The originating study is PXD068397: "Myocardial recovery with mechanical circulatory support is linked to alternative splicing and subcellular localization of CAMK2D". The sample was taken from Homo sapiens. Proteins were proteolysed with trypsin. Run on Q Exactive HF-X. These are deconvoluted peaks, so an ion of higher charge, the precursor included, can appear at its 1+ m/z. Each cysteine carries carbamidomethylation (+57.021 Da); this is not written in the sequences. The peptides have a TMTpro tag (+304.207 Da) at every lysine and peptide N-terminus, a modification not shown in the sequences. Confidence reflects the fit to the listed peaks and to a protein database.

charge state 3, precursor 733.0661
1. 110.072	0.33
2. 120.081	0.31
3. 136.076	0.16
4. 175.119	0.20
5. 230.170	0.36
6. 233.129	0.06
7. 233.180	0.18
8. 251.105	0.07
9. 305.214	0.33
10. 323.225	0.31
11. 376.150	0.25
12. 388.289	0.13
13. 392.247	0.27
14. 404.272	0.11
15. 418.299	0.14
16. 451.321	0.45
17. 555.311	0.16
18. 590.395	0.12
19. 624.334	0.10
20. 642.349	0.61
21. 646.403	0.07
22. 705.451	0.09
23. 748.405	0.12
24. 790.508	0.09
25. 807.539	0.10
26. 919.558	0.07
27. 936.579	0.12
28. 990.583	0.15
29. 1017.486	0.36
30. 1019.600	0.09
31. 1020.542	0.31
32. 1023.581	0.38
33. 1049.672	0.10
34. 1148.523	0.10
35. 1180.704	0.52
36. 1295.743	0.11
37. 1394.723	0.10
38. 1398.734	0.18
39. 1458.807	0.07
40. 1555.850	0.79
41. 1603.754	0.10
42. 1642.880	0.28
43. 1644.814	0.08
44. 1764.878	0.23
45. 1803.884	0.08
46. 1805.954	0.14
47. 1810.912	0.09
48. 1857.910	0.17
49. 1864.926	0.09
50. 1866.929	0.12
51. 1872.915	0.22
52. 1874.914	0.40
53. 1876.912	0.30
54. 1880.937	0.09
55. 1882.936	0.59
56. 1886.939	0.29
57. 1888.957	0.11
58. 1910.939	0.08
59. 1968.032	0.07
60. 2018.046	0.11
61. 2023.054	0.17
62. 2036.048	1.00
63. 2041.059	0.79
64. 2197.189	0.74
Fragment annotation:
1555.850,y10
2197.189,precursor
642.349,b3
1180.704,y7
451.321,y1
1017.486,b6
305.214,whole tag
1642.880,y11
392.247,b1
376.150,int PYD
136.076,imm. Y
555.311,b2
1805.954,y12
936.579,y5
590.395,y2-NH3
1295.743,y8
404.272,y4++
807.539,y4
1049.672,y6
624.334,b3-H2O
1148.523,b7
790.508,y4-NH3
1458.807,y9
919.558,y5-NH3
Best candidate: SYSPYDMLESIRK
Estimated confidence: 0.99
PTMs: only the fixed ones; Calculated monoisotopic mass: 2196.1746 Da; Share of listed intensity explained: 41%; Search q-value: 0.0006; Neutral mass: 2196.176 Da; Residues the ladder does not order: S10-R12